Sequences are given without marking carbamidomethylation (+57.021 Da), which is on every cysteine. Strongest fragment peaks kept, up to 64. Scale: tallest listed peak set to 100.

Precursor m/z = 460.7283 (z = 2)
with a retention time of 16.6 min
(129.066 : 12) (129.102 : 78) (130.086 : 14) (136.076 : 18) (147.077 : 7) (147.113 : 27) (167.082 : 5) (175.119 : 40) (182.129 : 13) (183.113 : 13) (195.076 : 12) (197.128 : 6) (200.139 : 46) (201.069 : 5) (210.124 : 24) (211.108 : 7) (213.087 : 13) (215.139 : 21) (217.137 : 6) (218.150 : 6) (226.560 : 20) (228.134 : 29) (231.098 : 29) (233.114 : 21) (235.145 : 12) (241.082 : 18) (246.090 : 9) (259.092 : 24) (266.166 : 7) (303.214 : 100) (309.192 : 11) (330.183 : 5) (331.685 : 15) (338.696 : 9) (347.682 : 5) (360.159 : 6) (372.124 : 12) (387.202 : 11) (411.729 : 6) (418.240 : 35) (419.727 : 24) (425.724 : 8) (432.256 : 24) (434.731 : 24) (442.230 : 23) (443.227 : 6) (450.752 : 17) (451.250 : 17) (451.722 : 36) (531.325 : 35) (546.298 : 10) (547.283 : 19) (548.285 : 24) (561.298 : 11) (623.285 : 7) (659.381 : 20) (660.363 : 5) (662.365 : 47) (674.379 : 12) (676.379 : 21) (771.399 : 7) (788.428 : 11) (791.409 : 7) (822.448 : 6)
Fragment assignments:
303.21	y2
662.37	y5
175.12	y1
451.72	p-H2O++
531.33	y4
418.24	y3
231.10	a2
259.09	b2
241.08	b2-H2O
331.69	y5++
372.12	b3-H2O
387.20	y6-H2O++
791.41	y6
266.17	y4++
360.16	int MLD
Assignment: EEMLDKR, secure
Modified residues: none
Molecular formula: C37H65N11O14S
Precursor error: -1.4 ppm
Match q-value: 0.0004
Measured neutral mass: 919.442 Da

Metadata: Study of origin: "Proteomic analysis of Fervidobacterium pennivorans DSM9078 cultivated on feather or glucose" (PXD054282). The specimen is from Fervidobacterium pennivorans DSM 9078. Enzymatic digestion was performed using trypsin. The mass spectrometer used for acquisition was Orbitrap Exploris 480.